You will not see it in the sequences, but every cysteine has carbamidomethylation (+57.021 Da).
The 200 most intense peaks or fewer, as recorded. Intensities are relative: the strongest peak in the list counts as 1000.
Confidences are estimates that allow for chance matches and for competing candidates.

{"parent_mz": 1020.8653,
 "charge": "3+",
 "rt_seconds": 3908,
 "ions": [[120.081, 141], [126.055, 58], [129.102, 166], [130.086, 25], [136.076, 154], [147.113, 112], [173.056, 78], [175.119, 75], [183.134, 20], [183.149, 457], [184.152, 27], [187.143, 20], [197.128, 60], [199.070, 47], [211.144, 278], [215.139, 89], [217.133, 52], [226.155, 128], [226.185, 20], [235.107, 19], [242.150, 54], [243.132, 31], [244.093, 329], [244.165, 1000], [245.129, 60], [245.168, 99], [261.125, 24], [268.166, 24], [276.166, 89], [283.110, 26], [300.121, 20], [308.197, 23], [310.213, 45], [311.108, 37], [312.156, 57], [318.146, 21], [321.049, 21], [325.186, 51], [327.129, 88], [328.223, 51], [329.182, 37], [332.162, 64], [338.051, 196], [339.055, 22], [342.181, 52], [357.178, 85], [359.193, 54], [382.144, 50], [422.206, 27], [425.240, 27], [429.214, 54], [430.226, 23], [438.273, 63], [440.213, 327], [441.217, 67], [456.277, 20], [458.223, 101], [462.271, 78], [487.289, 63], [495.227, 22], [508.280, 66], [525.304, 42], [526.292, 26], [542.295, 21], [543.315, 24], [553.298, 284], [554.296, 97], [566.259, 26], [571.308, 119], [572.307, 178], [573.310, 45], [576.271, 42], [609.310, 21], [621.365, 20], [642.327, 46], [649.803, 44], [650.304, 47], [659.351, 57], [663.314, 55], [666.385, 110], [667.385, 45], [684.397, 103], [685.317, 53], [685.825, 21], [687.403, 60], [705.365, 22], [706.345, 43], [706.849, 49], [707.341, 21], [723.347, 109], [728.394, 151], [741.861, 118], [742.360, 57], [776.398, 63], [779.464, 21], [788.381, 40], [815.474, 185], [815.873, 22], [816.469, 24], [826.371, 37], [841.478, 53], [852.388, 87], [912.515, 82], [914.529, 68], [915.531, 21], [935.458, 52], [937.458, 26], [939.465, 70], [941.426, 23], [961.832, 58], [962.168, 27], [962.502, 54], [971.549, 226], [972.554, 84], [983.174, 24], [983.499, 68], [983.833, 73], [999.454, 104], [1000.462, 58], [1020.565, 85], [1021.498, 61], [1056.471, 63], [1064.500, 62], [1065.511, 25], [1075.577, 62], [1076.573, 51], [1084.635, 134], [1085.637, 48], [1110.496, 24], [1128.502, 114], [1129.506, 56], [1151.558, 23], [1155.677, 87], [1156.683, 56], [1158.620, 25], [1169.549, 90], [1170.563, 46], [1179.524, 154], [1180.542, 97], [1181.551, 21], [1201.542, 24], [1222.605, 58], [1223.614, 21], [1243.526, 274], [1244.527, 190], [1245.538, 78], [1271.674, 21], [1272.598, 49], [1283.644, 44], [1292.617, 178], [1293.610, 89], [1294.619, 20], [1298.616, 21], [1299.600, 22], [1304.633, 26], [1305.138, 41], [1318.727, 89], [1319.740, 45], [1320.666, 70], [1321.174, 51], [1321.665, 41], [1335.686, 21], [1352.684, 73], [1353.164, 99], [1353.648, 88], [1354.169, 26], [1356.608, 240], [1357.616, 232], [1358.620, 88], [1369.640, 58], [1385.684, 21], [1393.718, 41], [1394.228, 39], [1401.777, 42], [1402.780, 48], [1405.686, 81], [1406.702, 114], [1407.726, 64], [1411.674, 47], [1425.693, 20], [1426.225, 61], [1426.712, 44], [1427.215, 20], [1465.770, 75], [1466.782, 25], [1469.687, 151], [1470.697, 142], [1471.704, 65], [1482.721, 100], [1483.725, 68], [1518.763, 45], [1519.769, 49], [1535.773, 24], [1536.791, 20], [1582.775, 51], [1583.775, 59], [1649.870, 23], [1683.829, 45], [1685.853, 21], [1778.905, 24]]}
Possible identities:
1) LPPFSYAYTELEAIM(+15.99)YALGVGASIKDPK (high, 99%)
Modifications: oxidation on M15
Calculated monoisotopic mass: 3059.5566 Da
Precursor mass error: +5.7 ppm
Backbone bonds with an ion: 20 of 27
Species: Homo sapiens
Residues the ladder does not order: L1-P2, F4-S5, T9-E10, L11-E12, V20-A22, S23-I24
Matched peaks: [(147.11, "y1"), (244.17, "y2"), (359.19, "y3"), (487.29, "y4"), (687.40, "y6"), (914.53, "y9"), (971.55, "y10"), (1084.64, "y11"), (1155.68, "y12"), (1318.73, "y13"), (1465.77, "y14"), (211.14, "b2"), (308.20, "b3"), (542.30, "b5"), (705.37, "b6"), (776.40, "b7"), (939.47, "b8"), (1169.55, "b10"), (1411.67, "b12"), (1482.72, "b13"), (129.10, "y1-18"), (130.09, "y1-17"), (226.16, "y2-18"), (1401.78, "y14-64"), (183.15, "a2"), (242.15, "internal-ALG"), (329.18, "internal-GASI"), (332.16, "internal-PFS"), (342.18, "internal-PPF"), (382.14, "internal-M(+15.99)YA"), (429.21, "internal-PPFS"), (495.23, "internal-PFSY"), (566.26, "internal-PFSYA"), (663.31, "internal-PPFSYA"), (120.08, "F immonium"), (136.08, "Y immonium"), (184.15, "a2 isotope"), (245.17, "y2 isotope"), (915.53, "y9 isotope"), (972.55, "y10 isotope"), (1085.64, "y11 isotope"), (1156.68, "y12 isotope"), (1319.74, "y13 isotope"), (1402.78, "y14-64 isotope"), (1466.78, "y14 isotope"), (1483.73, "b13 isotope")]

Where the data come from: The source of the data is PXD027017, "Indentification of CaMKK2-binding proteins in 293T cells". Species of origin: Homo sapiens. Cleaved with trypsin. Acquired on Q Exactive with HCD.